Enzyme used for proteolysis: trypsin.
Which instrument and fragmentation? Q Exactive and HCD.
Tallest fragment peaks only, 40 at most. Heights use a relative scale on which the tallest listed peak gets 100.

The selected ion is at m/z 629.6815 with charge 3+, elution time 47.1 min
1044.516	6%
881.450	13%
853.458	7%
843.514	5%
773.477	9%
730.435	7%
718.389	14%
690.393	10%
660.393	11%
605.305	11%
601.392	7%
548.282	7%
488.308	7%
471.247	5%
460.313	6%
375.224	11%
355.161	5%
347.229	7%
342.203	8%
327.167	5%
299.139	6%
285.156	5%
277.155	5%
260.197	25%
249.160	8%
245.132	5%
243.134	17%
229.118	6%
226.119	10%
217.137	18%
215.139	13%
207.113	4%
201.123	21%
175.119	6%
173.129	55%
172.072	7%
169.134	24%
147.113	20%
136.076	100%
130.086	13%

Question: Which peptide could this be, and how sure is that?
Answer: LRYDGIYYLEIIDIK
Chance of being right: 99%

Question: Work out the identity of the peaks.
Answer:
- y1-NH3, 130.086
- Y immonium, 136.076
- y1, 147.113
- int(ID-CO), 201.123
- int(LE-CO), 215.139
- int(ID), 229.118
- int(LE), 243.134
- int(IY-CO), 249.160
- y2, 260.197
- int(IY), 277.155
- int(IID), 342.203
- y3, 375.224
- int(EIID), 471.247
- y4, 488.308
- b4, 548.282
- y5, 601.392
- b5, 605.305
- a6, 690.393
- b6, 718.389
- y6, 730.435
- y7, 843.514
- a7, 853.458
- b7, 881.450
- b8, 1044.516

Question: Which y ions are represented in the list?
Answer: y1, y2, y3, y4, y5, y6 and y7.

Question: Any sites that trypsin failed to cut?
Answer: 1 skipped, after R2.

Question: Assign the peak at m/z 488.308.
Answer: For m/z 488.308, the assignment is y4: the last 4 residues (IDIK), charge 1+.

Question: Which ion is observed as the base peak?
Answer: At m/z 136.076: Y immonium, corresponding to the immonium ion of tyrosine.